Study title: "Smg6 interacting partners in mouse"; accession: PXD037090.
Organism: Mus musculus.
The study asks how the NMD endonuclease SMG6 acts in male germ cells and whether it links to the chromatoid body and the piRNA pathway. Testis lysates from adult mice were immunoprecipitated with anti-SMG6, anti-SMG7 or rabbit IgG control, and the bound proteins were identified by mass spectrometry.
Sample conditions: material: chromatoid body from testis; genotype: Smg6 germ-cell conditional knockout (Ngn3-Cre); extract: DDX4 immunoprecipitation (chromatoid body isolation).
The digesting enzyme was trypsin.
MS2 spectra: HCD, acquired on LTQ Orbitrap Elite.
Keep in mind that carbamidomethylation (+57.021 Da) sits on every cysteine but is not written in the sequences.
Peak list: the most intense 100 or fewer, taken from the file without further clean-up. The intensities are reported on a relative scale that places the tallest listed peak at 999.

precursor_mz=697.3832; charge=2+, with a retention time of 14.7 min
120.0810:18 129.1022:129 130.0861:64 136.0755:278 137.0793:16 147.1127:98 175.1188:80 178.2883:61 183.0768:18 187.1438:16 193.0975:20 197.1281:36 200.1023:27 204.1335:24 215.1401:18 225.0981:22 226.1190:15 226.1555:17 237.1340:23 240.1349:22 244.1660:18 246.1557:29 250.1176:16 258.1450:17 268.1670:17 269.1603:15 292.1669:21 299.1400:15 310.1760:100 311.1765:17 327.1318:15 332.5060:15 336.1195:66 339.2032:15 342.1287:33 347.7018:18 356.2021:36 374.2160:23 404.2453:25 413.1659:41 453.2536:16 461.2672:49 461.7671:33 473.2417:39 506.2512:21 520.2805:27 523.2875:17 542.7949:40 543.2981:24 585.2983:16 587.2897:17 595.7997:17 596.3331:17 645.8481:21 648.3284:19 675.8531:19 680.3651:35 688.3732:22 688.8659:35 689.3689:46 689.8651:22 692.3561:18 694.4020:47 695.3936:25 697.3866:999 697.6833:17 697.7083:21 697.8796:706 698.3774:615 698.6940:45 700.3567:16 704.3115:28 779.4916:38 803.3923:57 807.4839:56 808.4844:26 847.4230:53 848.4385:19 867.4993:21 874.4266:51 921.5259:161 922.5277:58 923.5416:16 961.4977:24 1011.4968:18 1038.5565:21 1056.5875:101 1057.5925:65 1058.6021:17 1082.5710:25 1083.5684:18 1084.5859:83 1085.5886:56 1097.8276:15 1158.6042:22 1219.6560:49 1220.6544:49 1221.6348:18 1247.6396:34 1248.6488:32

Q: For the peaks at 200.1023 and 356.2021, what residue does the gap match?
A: The observed gap, 156.0998, agrees with the residue mass of arginine (R), 156.1011.

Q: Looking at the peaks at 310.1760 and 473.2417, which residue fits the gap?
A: Observed 163.0657, residue mass 163.0633, matched to tyrosine (Y).

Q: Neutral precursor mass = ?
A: Applying (m/z − 1.00728) × 2 yields 1392.752 Da.

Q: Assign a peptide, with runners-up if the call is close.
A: AQRPGLALNYYK (0.99)

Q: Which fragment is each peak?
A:
129.1022  y1-18
130.0861  y1-17
136.0755  imm Y
137.0793  imm Y 13C
147.1127  y1
183.0768  b2-17
200.1023  b2
268.1670  internal PGL
292.1669  y2-18
299.1400  internal YY-28
310.1760  y2
311.1765  y2 13C
327.1318  internal YY
339.2032  internal PGLA
347.7018  b7^2+
356.2021  b3
404.2453  b8^2+
453.2536  b4
461.2672  b9^2+
461.7671  b9^2+ 13C
473.2417  y3
542.7949  b10^2+
543.2981  b10^2+ 13C
587.2897  y4
688.3732  prec-18^2+
688.8659  prec-17^2+
689.3689  prec-17^2+ 13C
689.8651  prec-17^2+ 13C2
694.4020  b7
697.3866  prec^2+
700.3567  y5
779.4916  a8
807.4839  b8
808.4844  b8 13C
921.5259  b9
922.5277  b9 13C
1038.5565  y9
1056.5875  a10
1057.5925  a10 13C
1058.6021  a10 13C2
1084.5859  b10
1085.5886  b10 13C
1219.6560  a11
1220.6544  a11 13C
1247.6396  b11
1248.6488  b11 13C

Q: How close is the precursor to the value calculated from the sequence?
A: Referenced to the computed m/z of 697.3830, the error is +0.3 ppm.

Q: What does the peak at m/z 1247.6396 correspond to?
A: The peak at m/z 1247.6396 is the ion b11, which here means the first 11 residues (AQRPGLALNYY), charge 1+.